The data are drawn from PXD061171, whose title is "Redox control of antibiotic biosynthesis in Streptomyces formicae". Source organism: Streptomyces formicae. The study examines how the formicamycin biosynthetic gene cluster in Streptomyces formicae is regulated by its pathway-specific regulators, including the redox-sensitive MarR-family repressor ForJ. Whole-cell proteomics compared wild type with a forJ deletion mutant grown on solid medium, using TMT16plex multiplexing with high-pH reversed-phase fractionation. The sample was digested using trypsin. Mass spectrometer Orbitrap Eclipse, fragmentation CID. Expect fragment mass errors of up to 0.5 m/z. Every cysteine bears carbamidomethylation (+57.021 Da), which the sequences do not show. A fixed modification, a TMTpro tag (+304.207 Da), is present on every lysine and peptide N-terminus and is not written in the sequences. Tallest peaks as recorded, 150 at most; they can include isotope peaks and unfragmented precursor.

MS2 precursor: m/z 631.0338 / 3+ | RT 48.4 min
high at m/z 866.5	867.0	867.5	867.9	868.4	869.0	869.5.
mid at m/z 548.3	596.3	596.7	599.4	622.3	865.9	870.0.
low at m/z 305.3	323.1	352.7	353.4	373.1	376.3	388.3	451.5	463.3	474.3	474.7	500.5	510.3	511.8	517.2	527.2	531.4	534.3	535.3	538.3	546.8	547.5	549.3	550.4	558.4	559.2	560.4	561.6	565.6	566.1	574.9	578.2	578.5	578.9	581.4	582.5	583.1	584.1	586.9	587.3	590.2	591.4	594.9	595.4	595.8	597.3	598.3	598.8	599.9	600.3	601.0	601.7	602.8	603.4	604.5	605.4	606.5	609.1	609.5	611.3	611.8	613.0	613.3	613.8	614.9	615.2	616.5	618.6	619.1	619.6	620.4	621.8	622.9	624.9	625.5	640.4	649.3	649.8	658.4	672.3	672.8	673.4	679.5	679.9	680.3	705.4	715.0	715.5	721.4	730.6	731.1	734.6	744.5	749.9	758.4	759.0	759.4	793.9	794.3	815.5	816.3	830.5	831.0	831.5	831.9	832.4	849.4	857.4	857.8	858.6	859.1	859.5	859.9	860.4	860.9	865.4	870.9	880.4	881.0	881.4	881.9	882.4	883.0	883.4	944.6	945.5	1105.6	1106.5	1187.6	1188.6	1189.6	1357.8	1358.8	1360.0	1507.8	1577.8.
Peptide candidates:
1) ASAPLAENERPK [fair]
Peak annotations: 548.3 [y2], 622.3 [y8-H2O²⁺ or y8-NH3²⁺], 474.7 [y5²⁺], 534.3 [b3], 613.3 [b4-H2O], 549.3 [y2+i], 944.6 [b7], 376.3 [b1], 451.5 [y1], 744.5 [b5], 1357.8 [y9], 945.5 [b7+i], 463.3 [b2], 1187.6 [b9]